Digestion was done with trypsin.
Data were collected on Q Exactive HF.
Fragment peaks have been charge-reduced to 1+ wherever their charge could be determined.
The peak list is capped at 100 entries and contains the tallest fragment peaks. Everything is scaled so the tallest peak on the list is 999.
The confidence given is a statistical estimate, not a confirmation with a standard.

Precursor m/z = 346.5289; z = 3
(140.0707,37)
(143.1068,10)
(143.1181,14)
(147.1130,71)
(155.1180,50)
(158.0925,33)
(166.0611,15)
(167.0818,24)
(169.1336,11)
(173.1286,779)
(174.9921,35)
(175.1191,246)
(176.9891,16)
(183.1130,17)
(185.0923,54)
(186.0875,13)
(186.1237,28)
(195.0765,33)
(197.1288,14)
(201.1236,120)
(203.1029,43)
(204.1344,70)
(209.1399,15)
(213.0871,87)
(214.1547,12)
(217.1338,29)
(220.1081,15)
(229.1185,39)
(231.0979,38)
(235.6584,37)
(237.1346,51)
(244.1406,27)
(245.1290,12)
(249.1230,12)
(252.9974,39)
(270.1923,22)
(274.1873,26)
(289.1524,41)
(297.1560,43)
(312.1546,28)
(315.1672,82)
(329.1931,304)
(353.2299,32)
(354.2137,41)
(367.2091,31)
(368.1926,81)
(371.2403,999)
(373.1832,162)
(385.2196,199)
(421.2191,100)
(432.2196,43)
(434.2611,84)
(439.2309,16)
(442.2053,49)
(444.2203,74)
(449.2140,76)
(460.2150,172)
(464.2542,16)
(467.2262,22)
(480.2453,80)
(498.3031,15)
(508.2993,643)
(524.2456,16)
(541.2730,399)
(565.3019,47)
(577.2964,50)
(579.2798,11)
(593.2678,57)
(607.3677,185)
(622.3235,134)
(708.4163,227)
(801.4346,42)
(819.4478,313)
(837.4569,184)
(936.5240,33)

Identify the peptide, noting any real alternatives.
TVETVHPVR
Conf.: confident, 99%

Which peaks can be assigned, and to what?
158.0925: y1-NH3; 169.1336: int(PV-CO); 173.1286: a2; 175.1191: y1; 183.1130: b2-H2O; 186.1237: y3^2; 197.1288: int(PV); 201.1236: b2; 203.1029: int(ET-CO); 209.1399: int(VH-CO); 213.0871: int(ET-H2O); 229.1185: int(VE); 231.0979: int(ET); 237.1346: int(VH); 274.1873: y2; 312.1546: b3-H2O; 353.2299: y3-H2O; 354.2137: y3-NH3; 371.2403: y3; 467.2262: int(ETVH); 508.2993: y4; 607.3677: y5; 708.4163: y6; 819.4478: y7-H2O; 837.4569: y7; 936.5240: y8

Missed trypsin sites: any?
No.

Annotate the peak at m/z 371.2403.
That peak, m/z 371.2403, is y3: the last 3 residues (PVR), charge 1+.

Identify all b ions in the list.
b2.

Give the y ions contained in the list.
y1, y2, y3, y4, y5, y6, y7 and y8.